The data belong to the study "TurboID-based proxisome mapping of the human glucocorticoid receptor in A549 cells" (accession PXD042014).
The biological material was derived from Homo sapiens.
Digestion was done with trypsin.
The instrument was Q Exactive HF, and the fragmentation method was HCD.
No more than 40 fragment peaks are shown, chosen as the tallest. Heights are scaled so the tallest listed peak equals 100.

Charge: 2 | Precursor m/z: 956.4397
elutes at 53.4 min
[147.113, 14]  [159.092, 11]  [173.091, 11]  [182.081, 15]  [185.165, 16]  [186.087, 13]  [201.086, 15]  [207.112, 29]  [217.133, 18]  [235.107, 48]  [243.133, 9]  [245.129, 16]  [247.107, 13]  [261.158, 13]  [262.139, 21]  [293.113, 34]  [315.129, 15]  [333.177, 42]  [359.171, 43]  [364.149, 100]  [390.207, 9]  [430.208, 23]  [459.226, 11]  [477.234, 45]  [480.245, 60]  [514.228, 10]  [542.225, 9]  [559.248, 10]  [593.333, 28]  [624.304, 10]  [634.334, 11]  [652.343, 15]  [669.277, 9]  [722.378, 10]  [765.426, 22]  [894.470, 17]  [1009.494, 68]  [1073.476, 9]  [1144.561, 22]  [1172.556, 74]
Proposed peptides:
#1 VLQSSHLEDYPFNAEY (confidence 0.90)
PTMs: none
Monoisotopic mass: 1910.8687 Da
Precursor mass error: -2.0 ppm
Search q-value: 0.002
Protein: Aldo-keto reductase family 1 member B10 (AKR1B10, O60218)
Location: 301-316
Organism: Homo sapiens
Residues whose order the peaks leave open: V1-H6, P11-E15
Fragment ions: 182.081: y1 | 652.343: b6 | 765.426: b7 | 894.470: b8 | 1009.494: b9 | 1172.556: b10 | 293.113: y2-H2O | 364.149: y3-H2O | 634.334: b6-H2O | 185.165: a2 | 1144.561: a10 | 315.129: internal-NAE | 359.171: internal-PFN | 430.208: internal-PFNA | 559.248: internal-PFNAE